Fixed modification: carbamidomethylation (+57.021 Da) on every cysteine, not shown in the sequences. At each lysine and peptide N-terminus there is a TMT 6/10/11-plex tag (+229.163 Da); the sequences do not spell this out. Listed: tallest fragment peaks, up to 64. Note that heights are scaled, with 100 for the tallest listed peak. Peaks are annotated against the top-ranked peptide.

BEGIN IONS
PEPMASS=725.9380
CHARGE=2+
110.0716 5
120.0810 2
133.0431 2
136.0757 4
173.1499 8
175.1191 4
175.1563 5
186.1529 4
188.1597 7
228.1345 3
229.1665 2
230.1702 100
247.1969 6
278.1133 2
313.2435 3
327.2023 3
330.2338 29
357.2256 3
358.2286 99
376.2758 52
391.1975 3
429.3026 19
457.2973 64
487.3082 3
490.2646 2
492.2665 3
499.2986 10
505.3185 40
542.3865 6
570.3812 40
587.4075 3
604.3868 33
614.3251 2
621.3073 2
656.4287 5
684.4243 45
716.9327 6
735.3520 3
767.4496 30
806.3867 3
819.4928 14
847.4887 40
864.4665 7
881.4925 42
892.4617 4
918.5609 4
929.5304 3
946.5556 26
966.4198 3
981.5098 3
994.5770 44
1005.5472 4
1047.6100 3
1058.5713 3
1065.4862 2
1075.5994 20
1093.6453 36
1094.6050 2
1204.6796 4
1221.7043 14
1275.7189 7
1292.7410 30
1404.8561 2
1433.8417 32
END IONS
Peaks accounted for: 376.28 = y1+ +K, 505.32 = y2+ +E, 604.39 = y3+ +V, 767.45 = y4+ +Y, 881.49 = y5+ +N, 994.58 = y6+ +L, 1093.65 = y7+ +V, 358.23 = b1+ +Q, 457.30 = b2+ +V, 570.38 = b3+ +L, 684.42 = b4+ +N, 847.49 = b5+ +Y, 946.56 = b6+ +V, 1075.60 = b7+ +E, 487.31 = y2-H2O+, 864.47 = y5-NH3+, 929.53 = b6-NH3+, 1058.57 = b7-NH3+, 330.23 = a1+, 429.30 = a2+, 542.39 = a3+, 656.43 = a4+, 819.49 = a5+, 918.56 = a6+, 1047.61 = a7+, 716.93 = p-H2O++, 228.13 = int LN, 278.11 = int NY, 327.20 = int VLN, 391.20 = int LNY, 490.26 = int VLNY, 136.08 = imm Y, 230.17 = intact tag
First choice: QVLNYVEK (99%)
Elemental formula: C61[13C]8H113N13[15N]2O18
Calculated monoisotopic mass: 1449.8597 Da
Precursor error: +1.2 ppm
Explained intensity: 82%

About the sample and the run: Organism of origin: Staphylococcus aureus. enzyme=trypsin. The instrument used was Q Exactive.